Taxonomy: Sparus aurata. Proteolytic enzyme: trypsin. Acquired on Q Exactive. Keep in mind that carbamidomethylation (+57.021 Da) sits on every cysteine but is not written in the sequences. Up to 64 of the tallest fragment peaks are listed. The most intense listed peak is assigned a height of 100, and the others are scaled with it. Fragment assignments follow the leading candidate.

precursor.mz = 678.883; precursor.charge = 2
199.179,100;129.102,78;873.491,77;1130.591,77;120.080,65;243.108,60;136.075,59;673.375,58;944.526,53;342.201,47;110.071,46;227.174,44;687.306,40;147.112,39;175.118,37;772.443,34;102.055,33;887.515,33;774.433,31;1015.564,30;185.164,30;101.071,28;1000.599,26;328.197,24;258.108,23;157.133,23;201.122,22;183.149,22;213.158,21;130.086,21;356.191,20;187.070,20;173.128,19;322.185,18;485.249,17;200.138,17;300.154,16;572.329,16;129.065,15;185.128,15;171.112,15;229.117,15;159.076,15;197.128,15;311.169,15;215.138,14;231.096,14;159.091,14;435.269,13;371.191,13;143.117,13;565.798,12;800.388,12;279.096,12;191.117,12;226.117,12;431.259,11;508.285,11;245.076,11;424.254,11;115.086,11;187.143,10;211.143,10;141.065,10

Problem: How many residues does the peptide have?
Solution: A total of 12 residues.

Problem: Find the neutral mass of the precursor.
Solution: The m/z less the proton mass (1.00728), all multiplied by 2, is 1355.751 Da.

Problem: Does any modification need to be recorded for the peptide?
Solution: No, there is none to report.

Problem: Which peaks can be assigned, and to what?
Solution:
| m/z | ion |
|---|---|
| 175.118 | y1 |
| 322.185 | y2 |
| 435.269 | y3 |
| 572.329 | y4 |
| 673.375 | y5 |
| 772.443 | y6 |
| 873.491 | y7 |
| 944.526 | y8 |
| 1015.564 | y9 |
| 508.285 | y9^2+ |
| 1130.591 | y10 |
| 565.798 | y10^2+ |
| 227.174 | b2 |
| 342.201 | b3 |
| 199.179 | a2 |
| 159.076 | int(DA-28) |
| 173.128 | int(TV-28) |
| 187.070 | int(DA) |
| 201.122 | int(TV) |
| 229.117 | int(LD) |
| 258.108 | int(DAA) |
| 300.154 | int(LDA) |
| 371.191 | int(LDAA) |
| 110.071 | imm. H |
| 120.080 | imm. F |

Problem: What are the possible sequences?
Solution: LLDAATVTHLFR (confidence 99%)